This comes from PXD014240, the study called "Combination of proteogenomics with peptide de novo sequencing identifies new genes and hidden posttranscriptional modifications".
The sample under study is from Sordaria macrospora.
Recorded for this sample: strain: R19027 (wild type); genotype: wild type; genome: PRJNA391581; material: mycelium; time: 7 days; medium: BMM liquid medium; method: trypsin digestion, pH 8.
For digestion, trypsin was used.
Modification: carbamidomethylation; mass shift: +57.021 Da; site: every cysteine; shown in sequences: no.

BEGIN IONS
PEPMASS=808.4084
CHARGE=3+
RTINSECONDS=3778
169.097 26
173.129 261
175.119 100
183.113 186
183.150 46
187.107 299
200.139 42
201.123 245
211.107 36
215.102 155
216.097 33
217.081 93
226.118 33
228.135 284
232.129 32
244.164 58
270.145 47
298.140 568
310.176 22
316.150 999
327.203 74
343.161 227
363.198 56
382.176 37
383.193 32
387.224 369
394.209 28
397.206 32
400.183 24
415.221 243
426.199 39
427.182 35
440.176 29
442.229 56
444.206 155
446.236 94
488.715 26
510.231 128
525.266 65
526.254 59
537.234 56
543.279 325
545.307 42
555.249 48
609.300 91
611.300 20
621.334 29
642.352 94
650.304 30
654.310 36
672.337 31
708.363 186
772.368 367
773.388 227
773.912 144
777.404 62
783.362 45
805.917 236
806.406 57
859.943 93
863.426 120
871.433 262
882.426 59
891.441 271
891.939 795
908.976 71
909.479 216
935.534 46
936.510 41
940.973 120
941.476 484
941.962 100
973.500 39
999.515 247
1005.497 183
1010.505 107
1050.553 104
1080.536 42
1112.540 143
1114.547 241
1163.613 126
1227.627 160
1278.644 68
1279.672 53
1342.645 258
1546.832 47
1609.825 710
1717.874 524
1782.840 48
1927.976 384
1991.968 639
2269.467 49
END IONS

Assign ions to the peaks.
173.129 is a2+, 175.119 is y1+, 183.113 is b2-H2O+, 187.107 is int. DV-CO, 200.139 is int. VQ-CO, 201.123 is b2+, 215.102 is int. DV, 217.081 is int. TD, 228.135 is int. VQ, 298.140 is b3-H2O+, 316.150 is b3+, 327.203 is int. VQV, 343.161 is int. DVQ, 363.198 is y3+, 383.193 is int. DGPI, 387.224 is a4+, 397.206 is b4-H2O+, 400.183 is int. QVGD, 415.221 is b4+, 442.229 is int. DVQV, 444.206 is int. TDVQ, 446.236 is y4-CH4SO+, 510.231 is y4+, 525.266 is b5-H2O+, 526.254 is b5-NH3+, 543.279 is b5+, 545.307 is y5-CH4SO+, 609.300 is y5+, 642.352 is b6+, 708.363 is y6-CH4SO+, 772.368 is y6+, 871.433 is b9+, 882.426 is y16-H2O++, 891.441 is y16++, 908.976 is y17-CH4SO++, 935.534 is y8-CH4SO+, 940.973 is y17++, 999.515 is y8+, 1050.553 is y9-CH4SO+, 1114.547 is y9+, 1227.627 is y10+, 1342.645 is y11+, 1609.825 is y14+, 1717.874 is y16-CH4SO+, 1991.968 is y18-NH3+

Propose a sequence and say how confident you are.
{"VTDVQVGDGPIDLDKVYVM[+15.9949]STR": "99%"}

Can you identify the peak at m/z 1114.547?
m/z 1114.547 is identified as y9+, representing the last 9 residues (DKVYVMSTR), charge 1+.